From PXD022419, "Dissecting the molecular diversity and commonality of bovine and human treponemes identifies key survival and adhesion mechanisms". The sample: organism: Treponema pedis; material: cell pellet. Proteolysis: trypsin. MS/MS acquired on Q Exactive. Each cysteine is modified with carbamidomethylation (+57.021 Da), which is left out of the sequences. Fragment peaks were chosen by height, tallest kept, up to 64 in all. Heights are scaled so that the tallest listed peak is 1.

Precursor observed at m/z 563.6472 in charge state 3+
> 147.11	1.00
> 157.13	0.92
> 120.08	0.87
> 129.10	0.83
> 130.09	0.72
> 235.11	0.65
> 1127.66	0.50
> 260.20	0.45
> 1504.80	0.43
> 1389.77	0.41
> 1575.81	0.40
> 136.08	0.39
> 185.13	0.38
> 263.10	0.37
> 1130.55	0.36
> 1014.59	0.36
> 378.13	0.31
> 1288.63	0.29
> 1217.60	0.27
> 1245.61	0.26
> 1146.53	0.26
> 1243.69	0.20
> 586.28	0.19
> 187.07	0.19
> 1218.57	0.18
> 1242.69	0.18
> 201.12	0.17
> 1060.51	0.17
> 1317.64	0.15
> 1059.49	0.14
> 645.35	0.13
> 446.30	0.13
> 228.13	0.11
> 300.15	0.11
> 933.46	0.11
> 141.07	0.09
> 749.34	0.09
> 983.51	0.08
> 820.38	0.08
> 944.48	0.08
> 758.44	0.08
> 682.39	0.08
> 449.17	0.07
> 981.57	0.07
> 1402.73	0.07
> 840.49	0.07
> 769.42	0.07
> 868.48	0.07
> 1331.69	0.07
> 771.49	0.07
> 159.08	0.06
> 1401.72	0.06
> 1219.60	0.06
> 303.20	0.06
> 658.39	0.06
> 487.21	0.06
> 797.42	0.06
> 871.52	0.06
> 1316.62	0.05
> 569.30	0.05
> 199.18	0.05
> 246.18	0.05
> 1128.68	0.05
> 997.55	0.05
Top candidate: IADFDLSIRPDSVLK - 99%
Modified residues: none | Formula: C76H125N19O24 | Monoisotopic mass: 1687.9145 Da | Intensity explained: 66% | Backbone bonds with an ion: 9 of 14 | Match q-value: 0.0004 | Precursor neutral mass: 1687.920 Da | Stretches of unproven order: S7-D11, S12-V13
Matched peaks:
147.11  y1
157.13  a2
120.08  immonium F
129.10  y1-H2O
130.09  y1-NH3
235.11  int. DF-CO
1127.66  y10
260.20  y2
1504.80  y13
1389.77  y12
1575.81  y14
185.13  b2
263.10  int. DF
1014.59  y9
378.13  int. DFD
187.07  int. AD
1242.69  y11
201.12  int. LS
446.30  y4
300.15  b3
449.17  int. ADFD
159.08  int. AD-CO
997.55  y9-NH3
Probably mixed in: KGEGDVYALINLDGVK (3+), giving y2 246.18, y3 303.20, b5 487.21, b6 586.28, y6 645.35, b7 749.34, y7 758.44, b8 820.38, y8 871.52, b9 933.46